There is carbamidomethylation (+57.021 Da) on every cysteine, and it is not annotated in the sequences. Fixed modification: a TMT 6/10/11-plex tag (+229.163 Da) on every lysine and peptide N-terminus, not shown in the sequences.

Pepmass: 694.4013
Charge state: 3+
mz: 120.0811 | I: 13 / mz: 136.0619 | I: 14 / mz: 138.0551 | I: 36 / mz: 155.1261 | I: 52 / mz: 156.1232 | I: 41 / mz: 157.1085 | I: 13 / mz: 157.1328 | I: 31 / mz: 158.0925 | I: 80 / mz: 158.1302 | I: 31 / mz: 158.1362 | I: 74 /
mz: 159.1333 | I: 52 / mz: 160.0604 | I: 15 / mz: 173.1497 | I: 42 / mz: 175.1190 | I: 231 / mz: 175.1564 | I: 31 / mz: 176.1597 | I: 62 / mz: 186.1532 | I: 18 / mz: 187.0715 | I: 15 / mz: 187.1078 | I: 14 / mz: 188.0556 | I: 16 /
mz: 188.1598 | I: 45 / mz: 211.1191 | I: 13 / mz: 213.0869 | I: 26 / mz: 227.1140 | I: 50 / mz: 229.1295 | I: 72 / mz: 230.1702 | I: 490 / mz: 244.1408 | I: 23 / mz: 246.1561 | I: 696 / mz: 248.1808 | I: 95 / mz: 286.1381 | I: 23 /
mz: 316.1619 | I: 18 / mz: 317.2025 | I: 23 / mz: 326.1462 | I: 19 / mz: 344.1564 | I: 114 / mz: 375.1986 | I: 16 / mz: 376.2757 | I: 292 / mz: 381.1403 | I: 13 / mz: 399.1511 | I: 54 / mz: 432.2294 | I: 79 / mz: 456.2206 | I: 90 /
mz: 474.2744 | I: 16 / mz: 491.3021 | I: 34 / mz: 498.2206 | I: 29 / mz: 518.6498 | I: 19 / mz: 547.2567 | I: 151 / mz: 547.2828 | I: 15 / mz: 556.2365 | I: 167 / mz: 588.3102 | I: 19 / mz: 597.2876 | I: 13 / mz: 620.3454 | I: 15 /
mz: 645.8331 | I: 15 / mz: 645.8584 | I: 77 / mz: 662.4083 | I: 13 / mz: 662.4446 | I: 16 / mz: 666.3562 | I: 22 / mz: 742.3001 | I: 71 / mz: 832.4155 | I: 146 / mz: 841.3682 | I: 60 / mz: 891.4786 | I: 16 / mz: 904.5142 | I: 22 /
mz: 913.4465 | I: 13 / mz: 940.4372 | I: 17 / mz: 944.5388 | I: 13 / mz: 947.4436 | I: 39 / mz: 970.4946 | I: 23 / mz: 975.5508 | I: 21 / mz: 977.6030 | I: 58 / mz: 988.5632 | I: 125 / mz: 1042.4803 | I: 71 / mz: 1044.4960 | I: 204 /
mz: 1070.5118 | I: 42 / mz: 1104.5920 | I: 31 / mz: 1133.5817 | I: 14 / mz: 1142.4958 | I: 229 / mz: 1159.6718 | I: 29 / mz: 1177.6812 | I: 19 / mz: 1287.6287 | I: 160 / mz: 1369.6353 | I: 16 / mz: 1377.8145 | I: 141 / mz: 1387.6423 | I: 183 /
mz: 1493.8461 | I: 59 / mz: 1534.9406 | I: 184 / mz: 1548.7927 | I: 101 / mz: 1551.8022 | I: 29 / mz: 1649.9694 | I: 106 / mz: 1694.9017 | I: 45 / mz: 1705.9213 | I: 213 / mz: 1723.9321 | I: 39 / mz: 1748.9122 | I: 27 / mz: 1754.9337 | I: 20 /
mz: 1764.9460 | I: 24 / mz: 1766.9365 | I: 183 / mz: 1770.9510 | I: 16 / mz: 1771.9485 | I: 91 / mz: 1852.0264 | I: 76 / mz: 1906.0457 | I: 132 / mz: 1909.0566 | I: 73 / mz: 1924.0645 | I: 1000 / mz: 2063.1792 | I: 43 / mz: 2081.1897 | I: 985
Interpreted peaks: {"230.1702": "tag ion", "246.1561": "y2++", "317.2025": "b1", "376.2757": "y1", "432.2294": "b2", "474.2744": "y2-NH3", "491.3021": "y2", "547.2567": "b3", "620.3454": "y3", "904.5142": "b4", "975.5508": "b5", "977.6030": "y4", "1104.5920": "b6", "1159.6718": "y6-H2O", "1177.6812": "y6", "1534.9406": "y7", "1649.9694": "y8", "1705.9213": "b9", "2081.1897": "precursor"}
Top candidate: SDDKAEKEDK (almost certain, 99%)
Mods: only the fixed ones; Chemical formula: C78[13C]16H157N17[15N]4O30; Theoretical neutral mass: 2080.1823 Da; Error: -0.1 ppm; Intensity explained: 39%; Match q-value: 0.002; Order not shown by the fragments: none

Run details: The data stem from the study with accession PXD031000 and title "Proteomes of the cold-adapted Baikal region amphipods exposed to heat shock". Sample details: organism: Eulimnogammarus cyaneus; material: whole body; mixed conditions: heat shock (24.6 °C, 24 h), control 6 °C before and after exposition, pooled reference. Peptides were generated by digestion with trypsin. MS used: Q Exactive. Where isotope peaks gave a fragment's charge, it was converted to its singly charged m/z.